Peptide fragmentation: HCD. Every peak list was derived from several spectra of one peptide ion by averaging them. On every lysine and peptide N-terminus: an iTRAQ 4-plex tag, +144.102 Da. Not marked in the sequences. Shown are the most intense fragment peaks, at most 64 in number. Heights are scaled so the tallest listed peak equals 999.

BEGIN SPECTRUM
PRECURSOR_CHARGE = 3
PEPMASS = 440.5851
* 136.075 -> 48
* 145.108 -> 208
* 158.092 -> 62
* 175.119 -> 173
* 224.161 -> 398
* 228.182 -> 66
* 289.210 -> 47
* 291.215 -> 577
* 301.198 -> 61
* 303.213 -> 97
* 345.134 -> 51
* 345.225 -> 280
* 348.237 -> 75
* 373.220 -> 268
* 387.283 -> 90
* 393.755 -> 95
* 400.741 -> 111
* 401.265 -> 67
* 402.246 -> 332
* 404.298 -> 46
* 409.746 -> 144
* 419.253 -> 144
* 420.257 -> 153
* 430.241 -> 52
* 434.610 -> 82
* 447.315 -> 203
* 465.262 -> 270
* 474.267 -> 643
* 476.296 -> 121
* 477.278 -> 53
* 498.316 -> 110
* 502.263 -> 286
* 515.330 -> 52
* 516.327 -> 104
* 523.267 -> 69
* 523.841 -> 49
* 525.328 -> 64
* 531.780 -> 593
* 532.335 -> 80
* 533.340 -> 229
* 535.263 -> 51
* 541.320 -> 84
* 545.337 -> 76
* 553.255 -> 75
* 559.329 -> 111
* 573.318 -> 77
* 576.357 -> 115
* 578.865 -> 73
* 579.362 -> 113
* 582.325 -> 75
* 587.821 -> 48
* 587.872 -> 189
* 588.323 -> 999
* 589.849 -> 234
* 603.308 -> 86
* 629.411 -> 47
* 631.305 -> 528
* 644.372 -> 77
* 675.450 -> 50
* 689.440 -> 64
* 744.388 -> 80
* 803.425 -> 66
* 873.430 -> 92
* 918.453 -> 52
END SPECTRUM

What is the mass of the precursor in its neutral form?
1318.733 Da, which is the difference m/z − 1.00728 multiplied by 3.

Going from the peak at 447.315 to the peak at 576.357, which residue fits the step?
With a residue mass of 129.043, glutamate (E) matches the gap of 129.042.

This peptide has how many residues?
Its length is 8 residues.

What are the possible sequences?
1) IDEEIEKR | 99%

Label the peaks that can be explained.
145.108 → tag ion
158.092 → y1-NH3+
175.119 → y1+
224.161 → y2++
345.225 → y4++
373.220 → b2+
400.741 → y5-H2O++
402.246 → internal-EK
409.746 → y5++
447.315 → y2+
465.262 → y6-H2O++
474.267 → y6++
502.263 → b3+
515.330 → internal-IEK
523.267 → y7-NH3++
531.780 → y7++
559.329 → y3-NH3+
573.318 → b7++
576.357 → y3+
603.308 → a4+
631.305 → b4+
644.372 → internal-EIEK
689.440 → y4+
744.388 → b5+
873.430 → b6+

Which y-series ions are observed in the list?
y1, y2, y3, y4, y5, y6 and y7.

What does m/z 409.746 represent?
At m/z 409.746: y5++, corresponding to the last 5 residues (EIEKR), charge 2+.

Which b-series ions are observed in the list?
b2, b3, b4, b5, b6 and b7.